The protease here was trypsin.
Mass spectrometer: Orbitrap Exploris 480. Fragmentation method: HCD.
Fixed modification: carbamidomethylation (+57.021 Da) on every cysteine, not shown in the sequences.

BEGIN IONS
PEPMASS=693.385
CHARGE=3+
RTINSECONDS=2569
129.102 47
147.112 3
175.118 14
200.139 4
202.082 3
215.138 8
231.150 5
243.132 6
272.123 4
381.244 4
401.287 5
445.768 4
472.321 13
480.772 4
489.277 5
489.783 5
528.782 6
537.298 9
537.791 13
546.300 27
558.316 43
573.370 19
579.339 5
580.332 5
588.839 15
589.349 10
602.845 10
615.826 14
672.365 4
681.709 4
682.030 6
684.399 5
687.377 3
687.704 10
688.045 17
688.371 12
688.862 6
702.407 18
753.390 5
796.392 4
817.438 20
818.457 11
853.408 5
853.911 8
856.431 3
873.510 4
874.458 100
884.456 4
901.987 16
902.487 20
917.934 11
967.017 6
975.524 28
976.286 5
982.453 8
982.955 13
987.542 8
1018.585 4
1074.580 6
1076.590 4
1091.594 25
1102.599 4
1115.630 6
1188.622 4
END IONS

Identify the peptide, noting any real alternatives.
KFFRPLTSNIGDETAILR (confidence 99%)

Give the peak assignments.
874.458 (y8); 975.524 (y17(2+)); 546.300 (b9(2+)); 1091.594 (b9); 902.487 (y16(2+) M+1); 817.438 (y7); 573.370 (y5); 702.407 (y6); 901.987 (y16(2+)); 175.118 (y1); 472.321 (y4); 537.791 (b9-NH3(2+)); 687.704 (precursor-NH3(3+)); 602.845 (b10(2+)); 537.298 (b9-H2O(2+)); 215.138 (internal LT); 987.542 (y9); 1074.580 (b9-NH3); 688.862 (b12(2+)); 967.017 (y17-NH3(2+)); 489.783 (b8(2+) M+1); 753.390 (b13(2+)); 684.399 (y6-H2O); 489.277 (b8(2+)); 401.287 (y3); 579.339 (b4); 480.772 (b8-NH3(2+)); 445.768 (b7(2+)); 1188.622 (y11); 202.082 (internal SN); 687.377 (precursor-H2O(3+))

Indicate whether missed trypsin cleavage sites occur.
Yes; the enzyme missed 1, after K1.

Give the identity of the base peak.
m/z 874.458 is identified as y8, representing the last 8 residues (GDETAILR), charge 1+.

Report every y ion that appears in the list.
y1, y3, y4, y5, y6, y7, y8, y9, y11, y16 and y17.